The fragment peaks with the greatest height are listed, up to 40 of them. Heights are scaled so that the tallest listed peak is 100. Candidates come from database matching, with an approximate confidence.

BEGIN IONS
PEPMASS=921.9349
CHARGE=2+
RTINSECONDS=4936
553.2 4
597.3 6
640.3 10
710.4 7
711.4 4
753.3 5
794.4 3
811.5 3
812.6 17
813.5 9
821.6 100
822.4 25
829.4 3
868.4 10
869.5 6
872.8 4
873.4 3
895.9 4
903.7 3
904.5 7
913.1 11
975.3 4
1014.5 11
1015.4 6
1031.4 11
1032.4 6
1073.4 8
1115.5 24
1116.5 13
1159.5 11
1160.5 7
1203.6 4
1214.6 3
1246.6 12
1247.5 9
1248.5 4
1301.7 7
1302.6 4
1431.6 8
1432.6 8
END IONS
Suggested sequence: SNPLGQSGAYDLSNTYR (prob. 0.99)
Chemical formula: C78H119N23O29
Calculated mass: 1841.8544 Da
Precursor mass error: +0.5 ppm
Explained intensity: 64%
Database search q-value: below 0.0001
Neutral mass: 1841.855 Da
Order not fixed by the main ion series: S1-N2, P3-L4, G5-Q6, G8-A9, N14-R17
Fragment annotation:
821.6 → y15++
1246.6 → y11
913.1 → precursor-H2O++
1014.5 → y8-NH3
1159.5 → y10
1031.4 → y8
868.4 → y7
640.3 → y5
1247.5 → y11 isotope
1431.6 → y13
1432.6 → y13 isotope
1073.4 → b11-NH3
1160.5 → y10 isotope
1032.4 → y8 isotope
1015.4 → y8-NH3 isotope
869.5 → y7 isotope
597.3 → b6
753.3 → y6
975.3 → b10
1203.6 → b12
553.2 → y4
794.4 → b9-H2O

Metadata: The sample material stems from Magallana gigas. Sample conditions: material: gill mitochondria; extract: phosphoprotein-enriched mitochondrial proteins. Protein digestion was performed with trypsin. The technique used to fragment the peptides was CID. Expect fragment mass errors of up to 0.5 m/z.